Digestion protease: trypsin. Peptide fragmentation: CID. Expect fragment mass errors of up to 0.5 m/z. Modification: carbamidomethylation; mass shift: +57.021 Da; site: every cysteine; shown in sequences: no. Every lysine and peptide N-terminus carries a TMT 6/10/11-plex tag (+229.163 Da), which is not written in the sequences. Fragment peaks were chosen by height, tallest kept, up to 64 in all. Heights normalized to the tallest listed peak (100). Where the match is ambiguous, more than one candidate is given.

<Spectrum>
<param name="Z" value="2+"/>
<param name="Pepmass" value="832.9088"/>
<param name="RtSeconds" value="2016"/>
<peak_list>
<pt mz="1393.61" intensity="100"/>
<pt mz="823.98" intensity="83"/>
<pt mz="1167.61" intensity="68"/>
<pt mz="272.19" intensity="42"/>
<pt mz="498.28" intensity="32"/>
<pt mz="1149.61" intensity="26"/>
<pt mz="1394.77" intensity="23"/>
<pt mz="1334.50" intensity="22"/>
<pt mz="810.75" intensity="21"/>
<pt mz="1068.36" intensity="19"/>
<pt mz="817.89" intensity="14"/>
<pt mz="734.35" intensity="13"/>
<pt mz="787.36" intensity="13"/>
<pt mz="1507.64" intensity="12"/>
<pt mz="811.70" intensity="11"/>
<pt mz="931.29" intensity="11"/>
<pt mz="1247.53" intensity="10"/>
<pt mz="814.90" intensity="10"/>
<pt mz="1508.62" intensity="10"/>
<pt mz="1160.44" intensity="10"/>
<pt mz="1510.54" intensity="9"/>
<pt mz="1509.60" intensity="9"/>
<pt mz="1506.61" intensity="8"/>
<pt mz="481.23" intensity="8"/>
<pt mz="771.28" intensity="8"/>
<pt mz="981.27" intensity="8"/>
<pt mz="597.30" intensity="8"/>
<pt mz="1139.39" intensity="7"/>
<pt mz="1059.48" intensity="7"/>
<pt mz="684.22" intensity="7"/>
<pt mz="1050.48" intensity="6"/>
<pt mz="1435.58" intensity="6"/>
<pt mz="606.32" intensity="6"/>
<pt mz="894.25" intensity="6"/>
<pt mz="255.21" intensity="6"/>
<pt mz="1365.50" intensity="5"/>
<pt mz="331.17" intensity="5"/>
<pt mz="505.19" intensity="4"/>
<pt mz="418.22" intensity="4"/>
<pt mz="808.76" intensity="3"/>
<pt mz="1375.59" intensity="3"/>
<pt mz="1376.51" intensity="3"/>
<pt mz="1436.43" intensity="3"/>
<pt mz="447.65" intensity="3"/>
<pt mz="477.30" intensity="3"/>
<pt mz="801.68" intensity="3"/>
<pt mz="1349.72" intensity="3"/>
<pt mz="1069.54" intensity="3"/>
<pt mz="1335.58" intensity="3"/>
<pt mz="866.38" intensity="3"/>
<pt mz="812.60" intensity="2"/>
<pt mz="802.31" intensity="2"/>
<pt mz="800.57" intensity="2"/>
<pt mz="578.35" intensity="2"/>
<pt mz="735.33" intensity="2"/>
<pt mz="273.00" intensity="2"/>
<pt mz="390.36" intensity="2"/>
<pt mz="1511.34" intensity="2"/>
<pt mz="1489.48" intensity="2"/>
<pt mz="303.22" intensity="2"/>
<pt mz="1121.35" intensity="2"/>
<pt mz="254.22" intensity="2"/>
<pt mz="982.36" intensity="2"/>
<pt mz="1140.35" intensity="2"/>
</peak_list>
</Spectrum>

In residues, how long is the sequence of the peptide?
13 residues long.

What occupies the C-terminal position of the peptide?
Arginine, i.e. R.

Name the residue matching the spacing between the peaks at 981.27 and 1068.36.
The residue mass of serine (S) is 87.03, which matches the gap of 87.09.

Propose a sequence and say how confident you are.
TSSTQCSSVPEPR
Match probability: 0.99
Alternatives: none

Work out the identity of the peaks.
254.22 -> y2-H2O, 255.21 -> y2-NH3, 272.19 -> y2, 303.22 -> a1, 331.17 -> b1, 390.36 -> a2, 418.22 -> b2, 477.30 -> a3, 481.23 -> y4-NH3, 498.28 -> y4, 505.19 -> b3, 578.35 -> a4, 597.30 -> y5, 606.32 -> b4, 684.22 -> y6, 734.35 -> b5, 735.33 -> b5 isotope, 771.28 -> y7, 823.98 -> parent-H2O(2+), 866.38 -> a6, 894.25 -> b6, 931.29 -> y8, 981.27 -> b7, 982.36 -> b7 isotope, 1050.48 -> b8-H2O, 1059.48 -> y9, 1068.36 -> b8, 1069.54 -> b8 isotope, 1149.61 -> b9-H2O, 1160.44 -> y10, 1167.61 -> b9, 1247.53 -> y11, 1334.50 -> y12, 1335.58 -> y12 isotope, 1375.59 -> b11-H2O, 1393.61 -> b11, 1394.77 -> b11 isotope

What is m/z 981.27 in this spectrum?
The peak at m/z 981.27 comes from b7, that is, the first 7 residues (TSSTQCS), charge 1+.

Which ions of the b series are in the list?
b1, b2, b3, b4, b5, b6, b7, b8, b9 and b11.